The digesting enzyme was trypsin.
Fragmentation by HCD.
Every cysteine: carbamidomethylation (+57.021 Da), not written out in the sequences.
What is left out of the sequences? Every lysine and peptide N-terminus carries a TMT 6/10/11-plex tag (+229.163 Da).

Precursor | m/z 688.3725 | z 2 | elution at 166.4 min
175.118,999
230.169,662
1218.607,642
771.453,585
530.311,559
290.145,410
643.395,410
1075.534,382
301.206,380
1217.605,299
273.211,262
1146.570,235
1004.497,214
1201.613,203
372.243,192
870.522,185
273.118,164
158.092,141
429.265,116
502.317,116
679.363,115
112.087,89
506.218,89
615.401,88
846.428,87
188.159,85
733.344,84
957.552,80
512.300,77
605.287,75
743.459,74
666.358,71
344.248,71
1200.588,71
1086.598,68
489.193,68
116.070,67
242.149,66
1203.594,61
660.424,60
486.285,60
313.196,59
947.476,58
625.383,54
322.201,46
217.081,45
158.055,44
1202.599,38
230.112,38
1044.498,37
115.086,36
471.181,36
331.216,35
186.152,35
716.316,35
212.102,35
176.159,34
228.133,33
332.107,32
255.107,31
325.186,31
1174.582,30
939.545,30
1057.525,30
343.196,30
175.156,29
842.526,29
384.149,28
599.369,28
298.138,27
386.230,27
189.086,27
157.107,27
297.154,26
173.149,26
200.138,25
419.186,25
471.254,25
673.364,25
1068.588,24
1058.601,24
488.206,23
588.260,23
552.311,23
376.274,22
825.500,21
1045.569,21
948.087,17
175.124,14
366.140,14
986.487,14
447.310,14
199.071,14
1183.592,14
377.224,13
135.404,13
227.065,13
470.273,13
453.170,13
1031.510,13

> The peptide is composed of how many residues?
Residue count: 11.

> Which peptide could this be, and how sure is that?
AAGTIQVSEDR, high

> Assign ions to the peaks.
175.118 y1+ | 230.169 whole tag | 771.453 b6+ | 530.311 b4+ | 290.145 y2+ | 643.395 b5+ | 1075.534 y10+ | 301.206 b1+ | 273.211 a1+ | 1004.497 y9+ | 1201.613 b10+ | 372.243 b2+ | 870.522 b7+ | 273.118 y2-NH3+ | 158.092 y1-NH3+ | 429.265 b3+ | 502.317 a4+ | 679.363 prec-H2O++ | 112.087 Imm-R-NH3 | 506.218 y4+ | 615.401 a5+ | 846.428 y7+ | 733.344 y6+ | 957.552 b8+ | 512.300 b4-H2O+ | 605.287 y5+ | 743.459 a6+ | 344.248 a2+ | 1086.598 b9+ | 489.193 y4-NH3+ | 242.149 IQ internal | 947.476 y8+ | 625.383 b5-H2O+ | 217.081 SE internal | 230.112 AGT internal | 716.316 y6-NH3+ | 212.102 AGT-H2O internal | 228.133 QV internal | 332.107 SED internal | 325.186 TIQ-H2O internal | 939.545 b8-H2O+ | 1057.525 y10-H2O+ | 343.196 TIQ internal | 842.526 a7+ | 189.086 SE-CO internal | 157.107 y1-H2O+ | 200.138 QV-CO internal | 419.186 y3+ | 1068.588 b9-H2O+ | 1058.601 a9+ | 488.206 y4-H2O+ | 588.260 y5-NH3+ | 986.487 y9-H2O+ | 199.071 SE-H2O internal

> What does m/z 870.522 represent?
The m/z 870.522 peak is b7+, meaning the first 7 residues (AAGTIQV), charge 1+.

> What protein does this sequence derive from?
Dynein regulatory complex protein 10 (DRC10, A8J0N6), residues 162 to 172.

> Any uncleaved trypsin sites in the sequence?
None.